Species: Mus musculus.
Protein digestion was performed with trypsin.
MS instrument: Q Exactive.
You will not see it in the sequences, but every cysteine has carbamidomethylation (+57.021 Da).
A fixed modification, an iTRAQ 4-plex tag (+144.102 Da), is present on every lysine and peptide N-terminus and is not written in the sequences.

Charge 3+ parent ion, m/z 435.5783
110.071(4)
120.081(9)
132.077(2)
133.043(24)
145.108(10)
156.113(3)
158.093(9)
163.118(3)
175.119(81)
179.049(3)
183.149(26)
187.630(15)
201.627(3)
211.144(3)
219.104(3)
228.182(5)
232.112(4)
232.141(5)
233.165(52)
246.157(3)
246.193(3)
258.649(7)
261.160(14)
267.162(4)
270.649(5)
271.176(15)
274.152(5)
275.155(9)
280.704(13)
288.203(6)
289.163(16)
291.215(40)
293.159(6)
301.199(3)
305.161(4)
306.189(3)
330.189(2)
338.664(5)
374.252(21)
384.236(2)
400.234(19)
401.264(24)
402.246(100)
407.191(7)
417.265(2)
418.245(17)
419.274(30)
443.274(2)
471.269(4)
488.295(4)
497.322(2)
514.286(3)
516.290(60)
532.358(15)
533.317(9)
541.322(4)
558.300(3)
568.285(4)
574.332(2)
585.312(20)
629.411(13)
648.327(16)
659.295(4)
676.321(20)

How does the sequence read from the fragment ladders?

The 3+ precursor ion, m/z 435.5783, has neutral mass 1303.713 Da.

y-ion ladder, read starting at the C-terminus, from H2O plus a proton (19.018):
y1 291.215: +272.197 = K(+144.10)
y2 419.274: +128.059 = Q
y3 532.358: +113.084 = L/I
y4 629.411: +97.053 = P
Between the last y ion and the whole peptide (MH+): 675.31 = an open gap

b ions read from the N-terminal end; the starting point is a proton (1.007):
b1 232.141: +231.134 = S with the terminal +144.10
b2 289.163: +57.022 = G
b3 402.246: +113.083 = L/I
b4 516.290: +114.044 = N
b5 676.321: +160.031 = C(+57.02)

The peptide in the match is SGINCPIQK, at 1303.716 Da by calculation. Caveat: nothing in these steps tells L from I.

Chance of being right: 99%
Assigned peaks:
133.043 imm C(cam)
145.108 whole tag
201.627 y(2)-NH3++
232.141 b(1)
289.163 b(2)
291.215 y(1)
374.252 a(3)
384.236 b(3)-H2O
401.264 y(2)-H2O
402.246 b(3)
419.274 y(2)
488.295 a(4)
516.290 b(4)
532.358 y(3)
629.411 y(4)
648.327 a(5)
659.295 b(5)-NH3
676.321 b(5)